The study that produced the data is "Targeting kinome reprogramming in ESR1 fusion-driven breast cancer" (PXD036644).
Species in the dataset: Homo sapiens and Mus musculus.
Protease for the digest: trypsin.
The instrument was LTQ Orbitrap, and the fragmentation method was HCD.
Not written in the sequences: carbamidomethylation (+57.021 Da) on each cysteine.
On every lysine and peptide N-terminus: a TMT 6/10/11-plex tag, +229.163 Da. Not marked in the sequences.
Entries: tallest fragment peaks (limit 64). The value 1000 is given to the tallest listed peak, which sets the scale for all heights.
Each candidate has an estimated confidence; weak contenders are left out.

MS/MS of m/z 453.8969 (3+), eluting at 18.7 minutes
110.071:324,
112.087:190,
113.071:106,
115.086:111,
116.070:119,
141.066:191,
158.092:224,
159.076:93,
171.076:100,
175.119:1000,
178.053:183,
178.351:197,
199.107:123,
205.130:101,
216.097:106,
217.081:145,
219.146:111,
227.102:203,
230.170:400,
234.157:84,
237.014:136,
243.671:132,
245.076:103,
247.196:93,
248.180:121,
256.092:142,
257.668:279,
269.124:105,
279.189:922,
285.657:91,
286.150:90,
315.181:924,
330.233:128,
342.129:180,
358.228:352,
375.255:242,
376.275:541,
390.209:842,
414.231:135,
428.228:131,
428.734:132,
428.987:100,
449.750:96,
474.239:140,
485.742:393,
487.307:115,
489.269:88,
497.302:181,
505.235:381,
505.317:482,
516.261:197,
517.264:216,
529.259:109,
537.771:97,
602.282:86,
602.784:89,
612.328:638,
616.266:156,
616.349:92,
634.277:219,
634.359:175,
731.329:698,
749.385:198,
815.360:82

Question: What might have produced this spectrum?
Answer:
* QRDPEDSQR 0.99

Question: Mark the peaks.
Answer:
m/z 175.12: y1
m/z 390.21: y3
m/z 505.24: y4
m/z 634.28: y5
m/z 731.33: y6
m/z 358.23: b1
m/z 257.67: b2²⁺
m/z 315.18: b3²⁺
m/z 428.23: b5²⁺
m/z 485.74: b6²⁺
m/z 529.26: b7²⁺
m/z 158.09: y1-NH3
m/z 286.15: y2-NH3
m/z 616.27: y5-H2O
m/z 497.30: b2-NH3
m/z 612.33: b3-NH3
m/z 330.23: a1
m/z 199.11: int PE-CO
m/z 216.10: int SQ
m/z 217.08: int ED-CO
m/z 227.10: int PE
m/z 245.08: int ED
m/z 342.13: int DPE
m/z 112.09: R-NH3 immonium
m/z 230.17: intact tag
m/z 428.73: b5²⁺+i